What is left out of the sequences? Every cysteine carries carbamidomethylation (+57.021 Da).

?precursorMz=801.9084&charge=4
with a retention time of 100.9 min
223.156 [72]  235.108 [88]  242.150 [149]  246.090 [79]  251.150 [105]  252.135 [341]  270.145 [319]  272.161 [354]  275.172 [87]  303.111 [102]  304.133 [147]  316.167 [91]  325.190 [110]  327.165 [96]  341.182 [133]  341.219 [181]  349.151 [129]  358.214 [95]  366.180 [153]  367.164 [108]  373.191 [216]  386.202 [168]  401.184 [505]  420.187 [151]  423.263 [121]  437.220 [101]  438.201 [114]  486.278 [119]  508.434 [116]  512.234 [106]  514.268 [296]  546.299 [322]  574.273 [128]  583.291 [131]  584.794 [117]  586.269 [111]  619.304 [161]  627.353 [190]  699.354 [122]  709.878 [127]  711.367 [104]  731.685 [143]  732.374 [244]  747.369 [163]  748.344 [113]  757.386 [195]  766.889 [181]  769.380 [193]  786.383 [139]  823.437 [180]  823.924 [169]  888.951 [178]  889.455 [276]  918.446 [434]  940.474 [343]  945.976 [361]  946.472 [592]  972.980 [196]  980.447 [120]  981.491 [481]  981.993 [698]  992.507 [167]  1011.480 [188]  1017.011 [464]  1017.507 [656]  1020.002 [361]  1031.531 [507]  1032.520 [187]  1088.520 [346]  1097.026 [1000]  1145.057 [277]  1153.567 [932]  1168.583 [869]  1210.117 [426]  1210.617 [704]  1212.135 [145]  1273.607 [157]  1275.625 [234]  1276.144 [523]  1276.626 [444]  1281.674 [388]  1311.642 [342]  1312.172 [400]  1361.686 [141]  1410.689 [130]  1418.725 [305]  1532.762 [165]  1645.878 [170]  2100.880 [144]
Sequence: SIANPTAMILCAANMLNHLHLDAWGNSLR
Conf.: probable
Modified residues: only the fixed ones | Molecular formula: C138H222N42O40S3 | Calculated mass: 3203.5791 Da | Intensity explained: 70% | Precursor neutral mass: 3203.604 Da | Residues the ladder does not order: S1-A3, T6-A7, D22-A23, G25-R29
Explained peaks: int HL-CO (223.16); int NM (246.09); int HL (251.15); int PTA-H2O (252.14); int PTA (270.15); b3 (272.16); int CAA (303.11); int TAM (304.13); int AMI (316.17); y3-NH3 (358.21); int HLD (366.18); b4 (386.20); int PTAM (401.18); int PTAMI (514.27); y5 (546.30); y10++ (584.79); int PTAMIL (627.35); y12++ (709.88); y19+++ (731.69); y6 (732.37); y13++ (766.89); y20+++ (769.38); b8 (786.38); y14++ (823.44); y15++ (888.95); y15++ 13C (889.46); y8 (918.45); y25+++ (940.47); y16++ (945.98); y16++ 13C (946.47); y17-NH3++ (972.98); y17++ (981.49); y17++ 13C (981.99); y18++ (1017.01); y18++ 13C (1017.51); y9 (1031.53); y19-NH3++ (1088.52); y19++ (1097.03); y20-NH3++ (1145.06); y20++ (1153.57); y10 (1168.58); y21++ (1210.12); y21++ 13C (1210.62); y22++ (1275.63); y11 (1281.67); y24++ (1361.69); b14-H2O (1410.69); y12 (1418.73); y13 (1532.76); y14 (1645.88)

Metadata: Digested with trypsin. Dissociation method: HCD.